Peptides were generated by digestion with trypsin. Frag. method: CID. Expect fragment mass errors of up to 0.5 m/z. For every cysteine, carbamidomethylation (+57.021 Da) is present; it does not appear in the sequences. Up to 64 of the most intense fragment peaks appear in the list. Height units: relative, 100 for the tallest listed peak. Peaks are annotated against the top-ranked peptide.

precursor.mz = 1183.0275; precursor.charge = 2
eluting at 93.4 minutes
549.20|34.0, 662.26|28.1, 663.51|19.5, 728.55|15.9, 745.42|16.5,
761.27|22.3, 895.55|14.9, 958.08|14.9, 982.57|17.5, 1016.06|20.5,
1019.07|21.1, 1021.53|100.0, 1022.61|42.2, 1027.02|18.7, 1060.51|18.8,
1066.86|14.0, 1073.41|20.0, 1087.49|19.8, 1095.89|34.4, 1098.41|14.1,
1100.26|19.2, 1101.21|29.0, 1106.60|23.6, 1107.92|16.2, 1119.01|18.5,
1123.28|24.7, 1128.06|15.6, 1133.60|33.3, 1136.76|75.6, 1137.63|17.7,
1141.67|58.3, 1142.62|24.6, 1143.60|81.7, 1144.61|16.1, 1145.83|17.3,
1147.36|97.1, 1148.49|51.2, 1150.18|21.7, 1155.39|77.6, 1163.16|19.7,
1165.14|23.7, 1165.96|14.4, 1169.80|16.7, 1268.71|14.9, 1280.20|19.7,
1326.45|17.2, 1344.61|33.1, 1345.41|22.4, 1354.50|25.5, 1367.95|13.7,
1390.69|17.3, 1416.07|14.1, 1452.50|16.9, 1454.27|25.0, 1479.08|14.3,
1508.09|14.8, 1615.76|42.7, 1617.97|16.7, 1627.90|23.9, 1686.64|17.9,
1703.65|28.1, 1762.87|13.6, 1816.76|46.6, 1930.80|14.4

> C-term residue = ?
Arginine [R].

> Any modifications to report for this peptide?
None to report.

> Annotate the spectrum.
y4 at 549.20 | y5 at 662.26 | y6 at 761.27 | y8 at 1021.53 | y9 at 1136.76 | y11 at 1354.50 | y13 at 1615.76 | y14 at 1762.87 | b10 at 1098.41 | b12 at 1344.61 | b15 at 1703.65 | b16 at 1816.76 | b12-H2O at 1326.45 | b15-NH3 at 1686.64 | y8 iso1 at 1022.61 | y9 iso1 at 1137.63 | b12 iso1 at 1345.41

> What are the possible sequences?
GLDDSDFFNSMDPYVILTCR
Estimated confidence: very strong

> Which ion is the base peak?
The peak at m/z 1021.53 comes from y8, that is, the last 8 residues (PYVILTCR), charge 1+.

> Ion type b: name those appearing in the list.
b10, b12, b15 and b16.

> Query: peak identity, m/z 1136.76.
The ion at m/z 1136.76 is y9, corresponding to the last 9 residues (DPYVILTCR), charge 1+.

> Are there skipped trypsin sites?
No.